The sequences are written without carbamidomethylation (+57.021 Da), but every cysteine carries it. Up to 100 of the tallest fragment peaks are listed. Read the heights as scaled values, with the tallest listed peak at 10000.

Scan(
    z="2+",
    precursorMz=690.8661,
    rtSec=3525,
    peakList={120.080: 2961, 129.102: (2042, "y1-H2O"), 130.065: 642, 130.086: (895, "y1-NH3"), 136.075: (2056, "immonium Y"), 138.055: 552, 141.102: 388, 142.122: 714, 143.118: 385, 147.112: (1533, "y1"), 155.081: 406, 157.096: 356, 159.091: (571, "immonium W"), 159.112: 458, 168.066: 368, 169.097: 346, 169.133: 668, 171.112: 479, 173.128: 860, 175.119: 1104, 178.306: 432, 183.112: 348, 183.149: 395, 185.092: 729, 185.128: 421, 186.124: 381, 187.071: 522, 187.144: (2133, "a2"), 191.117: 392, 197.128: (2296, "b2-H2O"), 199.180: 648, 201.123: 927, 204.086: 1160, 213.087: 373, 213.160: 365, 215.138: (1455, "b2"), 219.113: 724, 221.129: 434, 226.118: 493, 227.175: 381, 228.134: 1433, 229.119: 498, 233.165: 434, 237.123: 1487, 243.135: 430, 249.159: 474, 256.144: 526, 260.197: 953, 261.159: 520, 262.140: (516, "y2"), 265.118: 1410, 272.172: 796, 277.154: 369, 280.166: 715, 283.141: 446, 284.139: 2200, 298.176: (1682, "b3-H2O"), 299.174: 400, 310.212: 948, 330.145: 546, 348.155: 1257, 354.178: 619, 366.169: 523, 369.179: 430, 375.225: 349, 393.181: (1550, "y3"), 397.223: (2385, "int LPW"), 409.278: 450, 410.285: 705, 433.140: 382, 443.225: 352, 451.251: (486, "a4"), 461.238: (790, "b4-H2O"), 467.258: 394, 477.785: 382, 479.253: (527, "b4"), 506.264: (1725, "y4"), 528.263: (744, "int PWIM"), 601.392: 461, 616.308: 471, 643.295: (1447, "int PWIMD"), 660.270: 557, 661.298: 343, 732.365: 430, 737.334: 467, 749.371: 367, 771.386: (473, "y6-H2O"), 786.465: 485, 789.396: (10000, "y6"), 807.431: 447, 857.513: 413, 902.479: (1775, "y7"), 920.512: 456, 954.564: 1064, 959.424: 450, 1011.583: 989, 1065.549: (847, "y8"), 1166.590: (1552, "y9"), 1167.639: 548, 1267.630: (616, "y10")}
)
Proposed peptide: ITTYLPWIMDK
Estimated confidence: 0.99
Modifications: none; Molecular formula: C66H101N13O17S; Monoisotopic mass: 1379.7159 Da; Precursor error: +1.3 ppm; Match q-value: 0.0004; Measured neutral mass: 1379.718 Da

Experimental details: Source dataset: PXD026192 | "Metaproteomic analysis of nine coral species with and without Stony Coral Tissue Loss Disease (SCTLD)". Experimental condition: organism: Meandrina meandrites; material: coral nubbin (tissue with skeleton). Digestion enzyme: trypsin. Analysis was carried out on Orbitrap Fusion Lumos.